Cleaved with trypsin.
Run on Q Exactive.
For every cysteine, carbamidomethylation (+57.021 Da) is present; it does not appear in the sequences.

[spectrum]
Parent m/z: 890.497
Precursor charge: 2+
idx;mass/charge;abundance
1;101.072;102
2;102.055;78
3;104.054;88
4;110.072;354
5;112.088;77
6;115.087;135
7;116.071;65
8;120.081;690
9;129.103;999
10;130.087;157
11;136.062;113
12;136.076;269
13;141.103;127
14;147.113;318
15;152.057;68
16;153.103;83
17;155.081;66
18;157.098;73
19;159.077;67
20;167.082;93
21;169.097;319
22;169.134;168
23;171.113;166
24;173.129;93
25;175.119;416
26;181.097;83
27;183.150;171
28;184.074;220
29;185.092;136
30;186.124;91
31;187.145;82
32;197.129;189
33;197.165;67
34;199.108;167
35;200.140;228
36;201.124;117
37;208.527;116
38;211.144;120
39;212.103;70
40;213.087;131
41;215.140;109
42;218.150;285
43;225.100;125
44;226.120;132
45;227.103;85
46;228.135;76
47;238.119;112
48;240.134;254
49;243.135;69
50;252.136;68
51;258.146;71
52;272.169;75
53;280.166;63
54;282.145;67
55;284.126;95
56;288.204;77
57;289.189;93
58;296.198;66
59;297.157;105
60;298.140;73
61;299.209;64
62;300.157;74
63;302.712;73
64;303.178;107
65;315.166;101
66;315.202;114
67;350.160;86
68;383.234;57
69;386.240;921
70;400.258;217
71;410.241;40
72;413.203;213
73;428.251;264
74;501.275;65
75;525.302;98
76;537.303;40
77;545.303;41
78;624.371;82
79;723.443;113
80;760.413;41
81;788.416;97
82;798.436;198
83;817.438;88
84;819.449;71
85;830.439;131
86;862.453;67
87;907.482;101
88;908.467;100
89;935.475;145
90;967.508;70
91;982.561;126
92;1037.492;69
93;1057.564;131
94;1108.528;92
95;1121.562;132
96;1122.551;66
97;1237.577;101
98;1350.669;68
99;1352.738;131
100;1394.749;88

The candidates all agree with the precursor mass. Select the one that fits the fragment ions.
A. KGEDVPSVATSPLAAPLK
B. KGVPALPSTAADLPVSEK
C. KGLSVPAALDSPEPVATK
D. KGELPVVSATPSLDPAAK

Answer: D
In terms of matched b and y ions, the counts are 4 for A, 3 for B, 6 for C and 17 for D.

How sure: confident, 99%
Ions assigned: 129.10: y1-18; 386.24: y4; 169.10: b2-17; 147.11: y1; 218.15: y2; 428.25: b4; 240.13: internal PAA; 200.14: y2-18; 400.26: a4; 413.20: internal PSLD; 798.44: y8; 130.09: y1-17; 1057.56: y11; 1352.74: y14; 982.56: b10; 201.12: y2-17; 723.44: b7; 297.16: b3-18; 315.17: b3; 525.30: b5; 284.13: internal DPA; 289.19: y3; 186.12: b2; 817.44: b17(2+); 1394.75: b14; 624.37: b6; 102.06: imm E; 300.16: internal GEL; 298.14: b3-17; 258.15: internal VSA; 282.15: internal GEL-18; 296.20: internal PVV; 501.28: y5; 410.24: b4-18